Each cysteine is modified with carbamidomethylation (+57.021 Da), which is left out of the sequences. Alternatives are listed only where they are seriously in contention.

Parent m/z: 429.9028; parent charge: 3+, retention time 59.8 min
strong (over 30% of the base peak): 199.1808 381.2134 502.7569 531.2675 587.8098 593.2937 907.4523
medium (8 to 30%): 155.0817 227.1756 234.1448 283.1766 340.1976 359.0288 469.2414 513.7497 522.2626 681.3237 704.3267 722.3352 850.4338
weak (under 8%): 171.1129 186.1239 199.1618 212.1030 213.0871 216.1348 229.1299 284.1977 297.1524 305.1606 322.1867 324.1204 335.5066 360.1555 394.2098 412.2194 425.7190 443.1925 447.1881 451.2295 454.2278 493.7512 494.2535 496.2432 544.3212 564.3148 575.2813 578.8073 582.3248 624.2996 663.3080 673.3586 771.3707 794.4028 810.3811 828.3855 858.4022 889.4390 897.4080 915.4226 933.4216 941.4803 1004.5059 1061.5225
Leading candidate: ILGPGKEPDFSK
Match confidence: secure
Close rivals: none
Calculated monoisotopic mass: 1286.6871 Da; Precursor error: -0.4 ppm; Bonds covered: 10 of 11; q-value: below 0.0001; From protein: Pyruvate carboxylase c-terminal domain (pycA, O67484); Protein positions: 413-424; Precursor neutral mass: 1286.687 Da
Annotated peaks: y10^2 = 531.27, a2 = 199.18, y9^2 = 502.76, y5 = 593.29, y11^2 = 587.81, y3 = 381.21, y8 = 907.45, y2 = 234.14, b2 = 227.18, y6 = 722.34, int. GP = 155.08, int. PGK = 283.18, y6-18 = 704.33, int. GPGK = 340.20, y10-18^2 = 522.26, y7 = 850.43, int. GK = 186.12, int. PGKE = 412.22, y2-18 = 216.13, y8^2 = 454.23, int. GPG = 212.10, y7^2 = 425.72, y9-18^2 iso1 = 494.25, y4 = 496.24, y5-18 = 575.28, int. PDF = 360.16, y9-18^2 = 493.75, int. PD = 213.09, int. PGKEPD = 624.30, y9^3 = 335.51, y11-18^2 = 578.81, b3 = 284.20, y9 = 1004.51, y5^2 = 297.15, int. PDFS = 447.19, int. LG = 171.11, y8-18 = 889.44, y10 = 1061.52

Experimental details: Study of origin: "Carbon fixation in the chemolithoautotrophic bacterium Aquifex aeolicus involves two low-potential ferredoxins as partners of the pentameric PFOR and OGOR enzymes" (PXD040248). Derived from Aquifex aeolicus. Digestion was done with trypsin. Acquired on Q Exactive with HCD.